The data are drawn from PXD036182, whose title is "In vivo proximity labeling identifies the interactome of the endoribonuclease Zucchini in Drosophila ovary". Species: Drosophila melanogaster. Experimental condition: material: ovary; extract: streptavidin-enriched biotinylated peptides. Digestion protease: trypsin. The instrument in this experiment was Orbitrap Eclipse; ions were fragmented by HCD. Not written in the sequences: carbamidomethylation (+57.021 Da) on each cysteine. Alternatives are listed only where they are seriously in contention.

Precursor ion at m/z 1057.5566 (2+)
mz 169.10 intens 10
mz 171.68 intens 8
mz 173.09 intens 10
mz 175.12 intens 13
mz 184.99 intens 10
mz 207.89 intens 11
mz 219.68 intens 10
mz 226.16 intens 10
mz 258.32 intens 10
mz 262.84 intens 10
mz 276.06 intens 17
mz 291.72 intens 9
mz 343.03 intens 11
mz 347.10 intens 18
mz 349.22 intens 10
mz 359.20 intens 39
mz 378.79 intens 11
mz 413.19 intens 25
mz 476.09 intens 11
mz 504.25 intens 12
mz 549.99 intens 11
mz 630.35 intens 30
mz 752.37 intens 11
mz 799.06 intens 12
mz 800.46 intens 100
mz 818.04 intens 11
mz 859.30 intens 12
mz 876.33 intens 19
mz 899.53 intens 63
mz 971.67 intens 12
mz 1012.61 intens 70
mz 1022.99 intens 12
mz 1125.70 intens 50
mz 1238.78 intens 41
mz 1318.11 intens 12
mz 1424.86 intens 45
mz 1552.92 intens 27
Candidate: CN[Deamidated]ASQQWLLLVGISALPSR [0.99]
Formula: C93H152N26O28S
Precursor error: -0.2 ppm
Explained intensity: 67%
Backbone bonds with an ion: 12 of 18
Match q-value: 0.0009
Protein match: Clathrin heavy chain (Chc, P29742)
Protein positions: 158-176
Protein's organism: Drosophila melanogaster
Neutral mass: 2113.099 Da
Stretches of unproven order: C1-N2, S4-Q5, G12-I13, S14-L16, P17-S18
Assigned peaks: y1 = 175.12, b2 = 276.06, b3 = 347.10, y3 = 359.20, y6 = 630.35, y8 = 800.46, b7-NH3 = 859.30, b7 = 876.33, y9 = 899.53, y10 = 1012.61, y11 = 1125.70, y12 = 1238.78, y13 = 1424.86, y14 = 1552.92